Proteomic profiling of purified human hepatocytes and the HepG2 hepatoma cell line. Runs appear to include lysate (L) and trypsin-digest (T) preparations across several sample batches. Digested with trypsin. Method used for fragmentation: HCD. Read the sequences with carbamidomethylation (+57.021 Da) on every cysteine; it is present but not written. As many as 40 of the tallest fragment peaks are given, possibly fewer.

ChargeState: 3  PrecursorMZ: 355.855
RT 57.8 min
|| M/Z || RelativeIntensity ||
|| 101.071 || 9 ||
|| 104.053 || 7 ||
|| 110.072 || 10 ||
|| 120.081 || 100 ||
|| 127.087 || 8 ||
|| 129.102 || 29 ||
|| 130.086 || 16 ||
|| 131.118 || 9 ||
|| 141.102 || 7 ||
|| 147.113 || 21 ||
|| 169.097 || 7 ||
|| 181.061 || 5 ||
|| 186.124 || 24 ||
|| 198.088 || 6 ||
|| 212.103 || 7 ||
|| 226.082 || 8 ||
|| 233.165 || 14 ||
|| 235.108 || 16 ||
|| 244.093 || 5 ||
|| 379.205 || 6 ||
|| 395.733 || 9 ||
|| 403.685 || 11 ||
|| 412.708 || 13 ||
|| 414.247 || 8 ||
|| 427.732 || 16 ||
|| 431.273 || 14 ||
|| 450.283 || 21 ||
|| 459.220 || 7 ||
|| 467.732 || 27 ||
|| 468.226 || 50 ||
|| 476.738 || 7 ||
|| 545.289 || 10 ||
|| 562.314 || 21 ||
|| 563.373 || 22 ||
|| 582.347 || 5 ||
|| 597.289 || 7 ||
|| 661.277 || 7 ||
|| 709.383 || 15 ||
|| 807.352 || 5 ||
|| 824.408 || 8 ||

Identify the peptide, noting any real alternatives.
{"IQDFMRQK": "99%"}

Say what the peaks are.
147.113 y1 +K | 431.273 y3 +RQ | 562.314 y4 +M | 709.383 y5 +F | 824.408 y6 +D | 412.708 y6^2+ | 476.738 y7^2+ +Q | 129.102 y1-H2O | 130.086 y1-NH3 | 414.247 y3-NH3 | 545.289 y4-NH3 | 467.732 y7-H2O^2+ | 468.226 y7-NH3^2+ | 244.093 internal QD | 101.071 imm. Q | 104.053 imm. M | 120.081 imm. F